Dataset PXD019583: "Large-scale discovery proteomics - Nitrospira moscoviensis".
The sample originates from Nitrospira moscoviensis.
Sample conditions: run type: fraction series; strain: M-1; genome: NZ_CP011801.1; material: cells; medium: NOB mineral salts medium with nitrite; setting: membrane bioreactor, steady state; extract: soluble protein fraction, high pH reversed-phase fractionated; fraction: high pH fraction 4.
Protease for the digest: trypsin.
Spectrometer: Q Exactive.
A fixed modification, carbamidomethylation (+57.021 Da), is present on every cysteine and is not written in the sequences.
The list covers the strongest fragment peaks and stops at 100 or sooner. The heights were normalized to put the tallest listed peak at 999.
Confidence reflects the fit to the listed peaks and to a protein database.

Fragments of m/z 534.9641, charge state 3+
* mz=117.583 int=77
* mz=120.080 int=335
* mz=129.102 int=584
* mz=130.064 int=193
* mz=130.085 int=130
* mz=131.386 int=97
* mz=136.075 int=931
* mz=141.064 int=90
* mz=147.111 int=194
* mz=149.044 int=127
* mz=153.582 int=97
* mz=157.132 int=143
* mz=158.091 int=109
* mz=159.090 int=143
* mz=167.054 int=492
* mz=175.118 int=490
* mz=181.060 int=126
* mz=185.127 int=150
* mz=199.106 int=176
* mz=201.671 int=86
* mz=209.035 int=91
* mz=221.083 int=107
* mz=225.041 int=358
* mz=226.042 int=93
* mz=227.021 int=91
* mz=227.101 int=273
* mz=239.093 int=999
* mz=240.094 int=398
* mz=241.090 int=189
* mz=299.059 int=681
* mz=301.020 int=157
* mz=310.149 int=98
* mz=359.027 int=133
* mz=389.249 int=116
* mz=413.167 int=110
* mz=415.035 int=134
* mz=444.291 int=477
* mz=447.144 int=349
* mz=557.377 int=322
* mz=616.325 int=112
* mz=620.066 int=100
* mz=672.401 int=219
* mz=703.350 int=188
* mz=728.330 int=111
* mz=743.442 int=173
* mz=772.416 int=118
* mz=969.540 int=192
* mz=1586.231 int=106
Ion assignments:
imm(Y)	136.075
y1-NH3	158.091
y1	175.118
internal PEAD	413.167
y4	444.291
y5	557.377
y6	672.401
y7	743.442
y9	969.540
Best match: IKTYQPEADLGLVR [90%]
Modified residues: none
Molecular formula: C72H119N19O22
Precursor mass error: -4.5 ppm
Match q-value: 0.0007
Taxon: Nitrospira moscoviensis
Neutral mass: 1601.870 Da
Order taken from the database: I1-Q5, P6-E7, G11-V13